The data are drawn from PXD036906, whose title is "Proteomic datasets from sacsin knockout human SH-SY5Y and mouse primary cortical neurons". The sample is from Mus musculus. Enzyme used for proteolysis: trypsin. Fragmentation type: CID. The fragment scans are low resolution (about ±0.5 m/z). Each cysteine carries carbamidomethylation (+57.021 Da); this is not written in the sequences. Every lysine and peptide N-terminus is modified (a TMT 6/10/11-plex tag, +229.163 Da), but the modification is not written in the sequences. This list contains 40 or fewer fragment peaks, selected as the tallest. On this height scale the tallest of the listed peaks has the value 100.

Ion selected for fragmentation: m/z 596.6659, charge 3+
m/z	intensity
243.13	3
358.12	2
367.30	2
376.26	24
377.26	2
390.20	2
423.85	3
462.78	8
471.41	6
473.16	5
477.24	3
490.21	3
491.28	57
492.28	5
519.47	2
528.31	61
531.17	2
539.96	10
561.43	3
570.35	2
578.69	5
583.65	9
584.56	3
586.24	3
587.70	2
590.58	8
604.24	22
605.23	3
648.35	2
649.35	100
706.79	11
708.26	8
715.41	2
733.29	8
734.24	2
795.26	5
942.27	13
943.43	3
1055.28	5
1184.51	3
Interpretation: YSEVSFLELDK, 99%
Modified residues: only the fixed ones
Calculated mass: 1786.9759 Da
Bonds covered: 7 of 10
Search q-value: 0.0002
Organism: Mus musculus
Residues whose order the peaks leave open: Y1-V4
Explained peaks: 367.30: y4(2+); 376.26: y1; 377.26: y1 iso1; 423.85: y5(2+); 462.78: b6-H2O(2+); 473.16: y2-H2O; 491.28: y2; 492.28: y2 iso1; 528.31: b7(2+); 583.65: b8-H2O(2+); 586.24: y3-H2O; 604.24: y3; 605.23: y3 iso1; 649.35: b9(2+); 706.79: b10(2+); 708.26: b4; 715.41: y4-H2O; 733.29: y4; 734.24: y4 iso1; 795.26: b5; 942.27: b6; 943.43: b6 iso1; 1055.28: b7; 1184.51: b8